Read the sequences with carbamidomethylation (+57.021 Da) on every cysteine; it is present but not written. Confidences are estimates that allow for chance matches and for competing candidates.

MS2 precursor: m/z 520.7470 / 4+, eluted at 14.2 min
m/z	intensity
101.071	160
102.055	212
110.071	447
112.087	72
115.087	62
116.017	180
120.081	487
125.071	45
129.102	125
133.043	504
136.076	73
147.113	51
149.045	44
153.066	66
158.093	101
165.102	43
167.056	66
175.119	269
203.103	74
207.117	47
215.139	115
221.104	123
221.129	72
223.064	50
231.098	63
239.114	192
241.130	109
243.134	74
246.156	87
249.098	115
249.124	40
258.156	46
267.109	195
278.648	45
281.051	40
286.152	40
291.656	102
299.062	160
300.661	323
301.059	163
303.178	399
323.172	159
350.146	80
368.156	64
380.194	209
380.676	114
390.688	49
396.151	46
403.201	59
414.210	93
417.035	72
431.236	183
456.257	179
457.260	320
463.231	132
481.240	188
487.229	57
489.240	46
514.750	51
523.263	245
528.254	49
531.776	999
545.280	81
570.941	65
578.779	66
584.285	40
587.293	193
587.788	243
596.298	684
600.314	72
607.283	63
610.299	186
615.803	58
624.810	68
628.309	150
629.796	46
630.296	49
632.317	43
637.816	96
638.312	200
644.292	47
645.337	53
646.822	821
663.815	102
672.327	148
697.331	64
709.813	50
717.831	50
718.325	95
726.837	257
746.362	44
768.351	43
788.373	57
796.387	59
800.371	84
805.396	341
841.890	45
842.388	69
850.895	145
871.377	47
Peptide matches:
* LEHTFCTETRPYNQGAR (secure)
Chemical formula: C88H134N28O29S
Calculated monoisotopic mass: 2078.9592 Da
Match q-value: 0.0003
Protein: Methylthioribose-1-phosphate isomerase (Mri1, Q9CQT1)
Residues: 194-210
Stretches of unproven order: L1-E2, T9-R10, P11-Y12
Fragment matches: 531.776 = y9++, 646.822 = y11++, 596.298 = y10++, 133.043 = imm. C(cam), 120.081 = imm. F, 110.071 = imm. H, 303.178 = y3, 805.396 = y7, 175.119 = y1, 726.837 = y12++, 523.263 = y9-NH3++, 587.788 = y10-NH3++, 102.055 = imm. E, 380.194 = b3, 638.312 = y11-NH3++, 267.109 = int(EH), 587.293 = y10-H2O++, 239.114 = int(HT), 481.240 = b4, 610.299 = b5-H2O, 431.236 = y4, 101.071 = imm. Q, 628.309 = b5, 850.895 = y14++, 463.231 = b4-H2O, 221.104 = int(HT-H2O), 215.139 = a2, 249.098 = int(EH-H2O), 158.093 = y1-NH3, 637.816 = y11-H2O++, 718.325 = y12-NH3++, 414.210 = y4-NH3, 246.156 = y2, 800.371 = y13++, 545.280 = y5, 350.146 = int(EHT-H2O), 203.103 = int(TE-CO), 243.134 = b2, 136.076 = imm. Y, 600.314 = a5, 112.087 = imm. R-NH3, 221.129 = int(TF-CO), 842.388 = y14-NH3++, 368.156 = int(EHT), 231.098 = int(TE), 403.201 = y7++, 788.373 = y7-NH3, 717.831 = y12-H2O++, 528.254 = y5-NH3, 871.377 = b7-H2O, 258.156 = int(TR), 841.890 = y14-H2O++, 768.351 = b12++, 249.124 = int(TF), 286.152 = y3-NH3

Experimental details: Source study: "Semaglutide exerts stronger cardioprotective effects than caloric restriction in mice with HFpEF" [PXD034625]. The sample material stems from Mus musculus. Proteins from plasma digested with trypsin, peptides fractionated offline (Dionex Ultimate 3000), separated by Easy-nLC 1200 and measured on Orbitrap Exploris 480 or Q Exactive HF; DDA library runs, DIA for samples. The protease here was trypsin. Fragmented by HCD.